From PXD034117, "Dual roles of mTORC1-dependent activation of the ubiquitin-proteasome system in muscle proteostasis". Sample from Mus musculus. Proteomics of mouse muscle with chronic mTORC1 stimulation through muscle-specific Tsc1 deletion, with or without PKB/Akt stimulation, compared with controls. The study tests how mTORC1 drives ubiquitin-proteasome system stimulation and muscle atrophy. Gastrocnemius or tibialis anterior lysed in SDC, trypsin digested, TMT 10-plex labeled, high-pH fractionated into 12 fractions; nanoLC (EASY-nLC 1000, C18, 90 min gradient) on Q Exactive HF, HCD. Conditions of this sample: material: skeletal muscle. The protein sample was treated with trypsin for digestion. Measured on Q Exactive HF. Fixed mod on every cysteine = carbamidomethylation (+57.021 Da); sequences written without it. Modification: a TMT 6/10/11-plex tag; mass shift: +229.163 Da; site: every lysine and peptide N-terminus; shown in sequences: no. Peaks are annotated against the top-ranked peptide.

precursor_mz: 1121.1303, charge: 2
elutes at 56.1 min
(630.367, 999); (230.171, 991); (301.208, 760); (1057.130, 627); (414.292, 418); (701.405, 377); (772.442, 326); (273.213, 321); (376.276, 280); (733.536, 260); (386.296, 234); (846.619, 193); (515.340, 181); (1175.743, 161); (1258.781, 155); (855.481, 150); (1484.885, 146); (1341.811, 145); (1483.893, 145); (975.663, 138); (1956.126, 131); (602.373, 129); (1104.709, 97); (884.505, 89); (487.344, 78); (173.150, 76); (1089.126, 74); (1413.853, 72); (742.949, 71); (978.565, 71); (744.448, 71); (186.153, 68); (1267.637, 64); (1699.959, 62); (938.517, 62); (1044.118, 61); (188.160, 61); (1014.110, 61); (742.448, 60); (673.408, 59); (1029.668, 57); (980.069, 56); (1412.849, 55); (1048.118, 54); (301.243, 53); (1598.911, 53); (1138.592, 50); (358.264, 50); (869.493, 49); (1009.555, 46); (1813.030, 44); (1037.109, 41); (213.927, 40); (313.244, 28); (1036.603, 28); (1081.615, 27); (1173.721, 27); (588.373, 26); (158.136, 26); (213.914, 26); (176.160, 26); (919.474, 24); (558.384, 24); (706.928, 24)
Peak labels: 376.28 y(1) +K, 733.54 y(2) +K, 846.62 y(3) +L, 975.66 y(4) +E, 1104.71 y(5) +E, 1175.74 y(6) +A, 301.21 b(1) +A, 414.29 b(2) +I, 515.34 b(3) +T, 630.37 b(4) +D, 701.41 b(5) +A, 772.44 b(6) +A, 919.47 b(7) +M(+15.99), 358.26 y(1)-H2O, 1258.78 y(7)-CH4SO, 855.48 b(7)-CH4SO, 273.21 a(1), 386.30 a(2), 487.34 a(3), 602.37 a(4), 673.41 a(5), 744.45 a(6), 1089.13 parent-CH4SO²⁺, 230.17 tag ion
Hits:
* AITDAAM(+15.99)M(+15.99)AEELKK (very strong)
Formula: C88[13C]12H172N19[15N]3O30S2
Theoretical neutral mass: 2240.2365 Da
Precursor error: +4.3 ppm
Bonds covered: 13 of 13
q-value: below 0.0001
Order not shown by the fragments: none